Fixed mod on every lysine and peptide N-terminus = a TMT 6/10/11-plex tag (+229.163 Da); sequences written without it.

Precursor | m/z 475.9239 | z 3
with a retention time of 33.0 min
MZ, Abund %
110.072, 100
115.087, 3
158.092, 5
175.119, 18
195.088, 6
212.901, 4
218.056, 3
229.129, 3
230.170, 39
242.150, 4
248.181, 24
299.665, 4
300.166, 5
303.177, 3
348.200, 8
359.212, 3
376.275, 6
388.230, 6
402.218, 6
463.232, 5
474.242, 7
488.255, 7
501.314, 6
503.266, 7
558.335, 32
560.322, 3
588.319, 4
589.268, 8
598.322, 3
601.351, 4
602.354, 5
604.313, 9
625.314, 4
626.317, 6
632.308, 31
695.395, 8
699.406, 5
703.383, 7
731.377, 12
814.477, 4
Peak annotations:
110.072: H immonium
158.092: y1-NH3+
175.119: y1+
195.088: HG internal
229.129: y2-NH3+
230.170: whole tag
242.150: GLA internal
300.166: y3-NH3+
348.200: y7++
388.230: y4+
402.218: b2+
463.232: b7++
501.314: y5+
503.266: b3+
558.335: y6+
604.313: a4+
632.308: b4+
695.395: y7+
703.383: a5+
731.377: b5+
Peptide: GDTEVHGLAAAR
Confidence in the match: high
Modified residues: only the fixed ones; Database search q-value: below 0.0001; Protein: Nitric oxide synthase 1 (NOS1, A0A3Q2HV61); Species: Equus caballus; Neutral mass: 1424.750 Da; Residues the ladder does not order: G1-D2

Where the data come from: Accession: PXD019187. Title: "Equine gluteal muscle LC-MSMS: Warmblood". The sample derives from Equus caballus. The sample: strain: Warmblood; material: gluteus medius muscle; mixed groups: myofibrillar myopathy and control horses in one TMT10 set; extract: RIPA buffer protein extract, tryptic peptides. Protease: trypsin. The mass spectrometer used for acquisition was Q Exactive HF.